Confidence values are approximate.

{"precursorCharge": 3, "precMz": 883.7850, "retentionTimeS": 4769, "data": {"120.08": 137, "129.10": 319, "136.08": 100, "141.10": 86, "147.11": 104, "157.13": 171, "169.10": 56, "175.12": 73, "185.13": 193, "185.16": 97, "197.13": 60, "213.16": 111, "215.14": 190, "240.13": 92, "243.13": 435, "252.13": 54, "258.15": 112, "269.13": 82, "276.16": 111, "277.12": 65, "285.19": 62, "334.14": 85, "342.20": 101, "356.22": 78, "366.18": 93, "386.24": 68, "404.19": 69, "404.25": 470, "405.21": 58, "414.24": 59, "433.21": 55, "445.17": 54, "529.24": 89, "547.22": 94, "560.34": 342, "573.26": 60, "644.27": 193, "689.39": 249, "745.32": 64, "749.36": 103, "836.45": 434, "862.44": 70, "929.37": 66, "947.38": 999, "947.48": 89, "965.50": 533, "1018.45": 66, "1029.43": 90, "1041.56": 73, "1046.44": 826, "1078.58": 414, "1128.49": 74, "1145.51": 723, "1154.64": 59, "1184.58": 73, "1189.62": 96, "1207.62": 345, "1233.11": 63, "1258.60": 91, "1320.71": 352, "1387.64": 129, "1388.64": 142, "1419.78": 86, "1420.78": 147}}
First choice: IAPPGNYDTSDVVLELEFEGVKEK, 99%
Modified residues: none
Chemical formula: C119H185N27O41
Mass error: +4.2 ppm
Share of listed intensity explained: 64%
Cleavages seen: 13 of 23
Protein match: V-type proton ATPase catalytic subunit A (ATP6V1A, P38606)
Protein's organism: Homo sapiens
Measured neutral mass: 2648.333 Da
Peak annotations: 965.50: y8, 404.25: y3, 243.13: internal LE, 836.45: y7, 1078.58: y9, 1320.71: y11, 1207.62: y10, 560.34: y5, 129.10: y1-H2O, 689.39: y6, 185.13: b2, 644.27: internal PPGNYD, 215.14: internal LE-CO, 157.13: a2, 1420.78: y12 iso1, 120.08: F immonium, 258.15: y2-H2O, 213.16: internal VL, 276.16: y2, 147.11: y1, 342.20: internal VLE, 136.08: Y immonium, 185.16: internal VL-CO, 1189.62: y10-H2O, 547.22: internal PGNYD, 366.18: internal PPGN, 947.48: y8-H2O, 529.24: internal PPGNY, 1419.78: y12, 141.10: internal AP-CO, 334.14: internal FEG, 269.13: internal PGN, 356.22: internal LEL, 1184.58: y21(2+), 386.24: y3-H2O, 277.12: internal EF, 1233.11: y22(2+), 285.19: internal GVK, 414.24: internal EGVK, 169.10: internal AP, 433.21: internal FEGV, 252.13: internal PPG

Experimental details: The sample material stems from Homo sapiens. Recorded for this sample: clinical group: histologically normal; time: adult; material: frontal cortex; extract: SDS-PAGE gel protein fractionation; method: gel fractionation, LTQ Orbitrap Elite; fraction: 12. Fragmentation technique: HCD.